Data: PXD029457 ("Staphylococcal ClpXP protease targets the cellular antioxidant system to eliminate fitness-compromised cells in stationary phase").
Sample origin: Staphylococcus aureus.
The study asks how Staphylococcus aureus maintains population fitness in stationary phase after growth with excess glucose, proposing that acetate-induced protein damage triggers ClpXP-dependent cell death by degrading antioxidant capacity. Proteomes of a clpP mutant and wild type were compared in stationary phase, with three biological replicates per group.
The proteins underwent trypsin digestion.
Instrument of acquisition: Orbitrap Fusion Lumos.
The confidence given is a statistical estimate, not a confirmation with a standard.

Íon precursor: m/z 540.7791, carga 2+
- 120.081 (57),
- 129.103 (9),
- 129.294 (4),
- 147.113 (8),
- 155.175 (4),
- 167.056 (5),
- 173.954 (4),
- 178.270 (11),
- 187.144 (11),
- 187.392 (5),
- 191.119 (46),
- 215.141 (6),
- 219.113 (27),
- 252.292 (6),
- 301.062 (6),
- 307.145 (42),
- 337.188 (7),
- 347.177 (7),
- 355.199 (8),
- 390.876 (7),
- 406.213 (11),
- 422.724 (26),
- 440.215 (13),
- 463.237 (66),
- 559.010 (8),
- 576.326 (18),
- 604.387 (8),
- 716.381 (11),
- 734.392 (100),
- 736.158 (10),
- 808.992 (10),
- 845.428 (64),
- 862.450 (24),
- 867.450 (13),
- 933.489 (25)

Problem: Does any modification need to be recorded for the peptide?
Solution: Yes, modified as follows: carbamidomethylation on C9.

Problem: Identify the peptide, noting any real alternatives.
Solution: FAQGTIGVC(+57.02)K
Reliability: 0.99
Also possible: none close

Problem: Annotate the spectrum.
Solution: y7 734.392; y4 463.237; y8-NH3 845.428; immonium F 120.081; a2 191.119; y2 307.145; b2 219.113; y8-H2O++ 422.724; y9 933.489; y8 862.450; y5 576.326; y3 406.213; internal TI-CO 187.144; y7-H2O 716.381; y1-H2O 129.103; y1 147.113; b3 347.177; internal TI 215.141